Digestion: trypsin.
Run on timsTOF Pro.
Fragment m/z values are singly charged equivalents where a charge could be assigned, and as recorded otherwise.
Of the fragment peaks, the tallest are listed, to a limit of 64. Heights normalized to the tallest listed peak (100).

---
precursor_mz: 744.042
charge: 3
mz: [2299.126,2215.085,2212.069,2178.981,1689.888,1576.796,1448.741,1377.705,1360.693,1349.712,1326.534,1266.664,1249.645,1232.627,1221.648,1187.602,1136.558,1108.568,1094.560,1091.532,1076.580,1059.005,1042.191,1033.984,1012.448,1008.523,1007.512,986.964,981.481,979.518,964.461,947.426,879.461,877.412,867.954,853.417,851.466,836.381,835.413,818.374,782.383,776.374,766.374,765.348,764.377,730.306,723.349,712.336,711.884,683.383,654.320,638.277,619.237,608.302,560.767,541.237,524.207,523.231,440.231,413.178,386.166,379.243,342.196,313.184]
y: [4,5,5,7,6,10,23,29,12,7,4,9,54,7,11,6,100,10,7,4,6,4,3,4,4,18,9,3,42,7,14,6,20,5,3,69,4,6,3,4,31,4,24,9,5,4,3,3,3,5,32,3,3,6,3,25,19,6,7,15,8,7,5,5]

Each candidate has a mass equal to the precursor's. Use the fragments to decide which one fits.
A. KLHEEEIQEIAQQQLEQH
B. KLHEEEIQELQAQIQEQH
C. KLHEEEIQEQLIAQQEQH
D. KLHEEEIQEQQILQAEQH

Option: B; peptide: KLHEEEIQELQAQIQEQH.

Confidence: 99%
Peak labels: 379.243 (b3) | 386.166 (QEQ internal) | 413.178 (y3) | 440.231 (b7^2) | 523.231 (y4-H2O) | 524.207 (y4-NH3) | 541.237 (y4) | 654.320 (y5) | 764.377 (y6-H2O) | 765.348 (y6-NH3) | 766.374 (b6) | 782.383 (y6) | 835.413 (y7-H2O) | 851.466 (a7) | 853.417 (y7) | 879.461 (b7) | 979.518 (a8) | 981.481 (y8) | 1007.512 (b8) | 1094.560 (y9) | 1108.568 (a9) | 1136.558 (b9) | 1221.648 (a10) | 1232.627 (b10-NH3) | 1249.645 (b10) | 1349.712 (a11) | 1377.705 (b11) | 1448.741 (b12) | 1576.796 (b13) | 1689.888 (b14)